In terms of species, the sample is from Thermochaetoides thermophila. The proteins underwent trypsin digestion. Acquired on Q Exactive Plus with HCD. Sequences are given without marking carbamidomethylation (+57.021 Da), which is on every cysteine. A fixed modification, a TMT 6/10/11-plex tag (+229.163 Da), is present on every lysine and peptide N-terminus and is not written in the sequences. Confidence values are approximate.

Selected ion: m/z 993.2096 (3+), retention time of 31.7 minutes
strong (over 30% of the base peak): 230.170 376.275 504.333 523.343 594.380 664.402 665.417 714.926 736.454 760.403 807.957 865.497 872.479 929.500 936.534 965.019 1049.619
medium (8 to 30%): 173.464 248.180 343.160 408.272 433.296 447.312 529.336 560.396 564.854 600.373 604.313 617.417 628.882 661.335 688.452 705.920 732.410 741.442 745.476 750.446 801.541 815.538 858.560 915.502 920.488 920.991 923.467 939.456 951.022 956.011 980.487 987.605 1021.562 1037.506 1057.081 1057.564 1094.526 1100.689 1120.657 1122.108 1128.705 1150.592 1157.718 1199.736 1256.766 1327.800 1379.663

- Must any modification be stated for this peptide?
  No modification to report.

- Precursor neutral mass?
  Result 2976.607 Da; calc: (m/z − 1.00728) × 3.

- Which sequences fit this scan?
  * IKDLEAAGATADENAIAEAAAFK | 0.90

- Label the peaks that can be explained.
  m/z 376.275: y1+ +K
m/z 523.343: y2+ +F
m/z 594.380: y3+ +A
m/z 665.417: y4+ +A
m/z 736.454: y5+ +A
m/z 865.497: y6+ +E
m/z 936.534: y7+ +A
m/z 1049.619: y8+ +I
m/z 1120.657: y9+ +A
m/z 815.538: b3+ +IKD
m/z 408.272: b3++
m/z 529.336: b5++ +LE
m/z 1128.705: b6+ +A
m/z 564.854: b6++
m/z 1199.736: b7+ +A
m/z 600.373: b7++
m/z 1256.766: b8+ +G
m/z 628.882: b8++
m/z 1327.800: b9+ +A
m/z 664.402: b9++
m/z 714.926: b10++ +T
m/z 750.446: b11++ +A
m/z 807.957: b12++ +D
m/z 872.479: b13++ +E
m/z 929.500: b14++ +N
m/z 965.019: b15++ +A
m/z 1021.562: b16++ +I
m/z 1057.081: b17++ +A
m/z 705.920: b10-H2O++
m/z 741.442: b11-H2O++
m/z 920.488: b14-H2O++
m/z 920.991: b14-NH3++
m/z 956.011: b15-H2O++
m/z 343.160: internal AEAA
m/z 230.170: cleaved tag

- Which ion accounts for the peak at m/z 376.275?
  The peak at m/z 376.275 is y1+: the last residue (K), charge 1+.